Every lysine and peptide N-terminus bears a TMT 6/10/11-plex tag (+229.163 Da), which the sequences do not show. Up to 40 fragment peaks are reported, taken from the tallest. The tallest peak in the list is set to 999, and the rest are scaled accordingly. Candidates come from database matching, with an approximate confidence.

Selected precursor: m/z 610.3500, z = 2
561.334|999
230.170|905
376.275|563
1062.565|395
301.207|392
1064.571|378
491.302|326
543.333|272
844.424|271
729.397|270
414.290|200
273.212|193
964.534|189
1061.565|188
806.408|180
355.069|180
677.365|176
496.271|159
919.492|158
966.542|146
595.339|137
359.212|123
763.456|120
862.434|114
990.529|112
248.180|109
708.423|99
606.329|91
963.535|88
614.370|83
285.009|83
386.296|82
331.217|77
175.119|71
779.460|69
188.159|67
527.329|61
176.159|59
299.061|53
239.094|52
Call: AIEADDK
Probability correct: 0.99
Mods: only the fixed ones; Mass error: -0.6 ppm; Intensity explained: 50%; Cleavages seen: 6 of 6; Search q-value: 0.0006; From protein: ARF GTPase-activating protein Git (Git, Q95RG8); Residues: 696-702; Order not fixed by the main ion series: none
Ions assigned: 376.275 -> y1; 491.302 -> y2; 606.329 -> y3; 677.365 -> y4; 806.408 -> y5; 919.492 -> y6; 301.207 -> b1; 414.290 -> b2; 543.333 -> b3; 614.370 -> b4; 729.397 -> b5; 844.424 -> b6; 273.212 -> a1; 386.296 -> a2; 230.170 -> tag ion

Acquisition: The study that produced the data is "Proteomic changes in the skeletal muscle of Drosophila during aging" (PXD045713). The sample was prepared from Drosophila melanogaster. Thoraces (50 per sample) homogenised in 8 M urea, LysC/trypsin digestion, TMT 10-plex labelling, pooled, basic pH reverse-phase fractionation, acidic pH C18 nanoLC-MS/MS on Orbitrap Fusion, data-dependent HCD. Recorded for this sample: run type: fraction series; strain: w1118; material: thorax (skeletal muscle), male; mixed conditions: age 1 week and 8 weeks; fraction: 1. Peptides were produced with trypsin as the protease. The instrument was Orbitrap Fusion, and the fragmentation method was HCD.